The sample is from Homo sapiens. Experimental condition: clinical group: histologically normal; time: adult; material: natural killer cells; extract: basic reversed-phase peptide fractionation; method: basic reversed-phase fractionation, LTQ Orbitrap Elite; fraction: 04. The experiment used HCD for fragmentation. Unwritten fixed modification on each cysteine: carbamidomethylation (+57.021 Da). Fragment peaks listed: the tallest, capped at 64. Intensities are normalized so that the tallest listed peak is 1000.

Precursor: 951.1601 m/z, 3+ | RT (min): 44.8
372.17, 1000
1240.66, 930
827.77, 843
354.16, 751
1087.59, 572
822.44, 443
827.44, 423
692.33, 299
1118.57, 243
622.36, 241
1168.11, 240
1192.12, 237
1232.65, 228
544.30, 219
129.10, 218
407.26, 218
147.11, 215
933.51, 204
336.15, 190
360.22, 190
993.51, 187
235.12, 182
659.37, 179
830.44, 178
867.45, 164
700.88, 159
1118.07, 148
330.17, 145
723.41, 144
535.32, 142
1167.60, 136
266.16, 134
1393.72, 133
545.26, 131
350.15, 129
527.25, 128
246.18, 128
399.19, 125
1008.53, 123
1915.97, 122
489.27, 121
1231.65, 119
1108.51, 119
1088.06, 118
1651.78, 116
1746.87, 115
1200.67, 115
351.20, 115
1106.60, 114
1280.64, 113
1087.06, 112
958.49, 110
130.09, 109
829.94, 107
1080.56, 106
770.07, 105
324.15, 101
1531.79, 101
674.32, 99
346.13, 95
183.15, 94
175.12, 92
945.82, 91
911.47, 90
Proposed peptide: FSHPPIGTVGLTEDEAIHKYGIENVK (prob. 99%)
Modifications: none | Molecular formula: C129H199N33O40 | Calculated mass: 2850.4552 Da | Mass error: +1.1 ppm | Matched intensity: 64% | From protein: Glutathione reductase, mitochondrial (GSR, P00390) | Residues: 416-441
What each peak is:
y(1)-H2O+	129.10
y(1)-NH3+	130.09
y(1)+	147.11
int HP	235.12
y(2)+	246.18
int HK	266.16
int TED	346.13
b(3)-H2O+	354.16
y(3)+	360.22
b(3)+	372.17
y(4)+	489.27
y(9)++	544.30
y(6)+	659.37
y(12)++	700.88
y(7)+	822.44
y(23)+++	827.44
y(23)+++ isotope	827.77
y(8)-NH3+	933.51
y(17)++	958.49
b(10)+	993.51
y(20)++	1087.06
y(9)+	1087.59
b(20)-H2O++	1088.06
b(11)+	1106.60
y(22)++	1192.12
y(10)+	1200.67
y(23)-H2O++	1231.65
y(23)++	1240.66
b(16)+	1651.78
b(17)-H2O+	1746.87
y(17)+	1915.97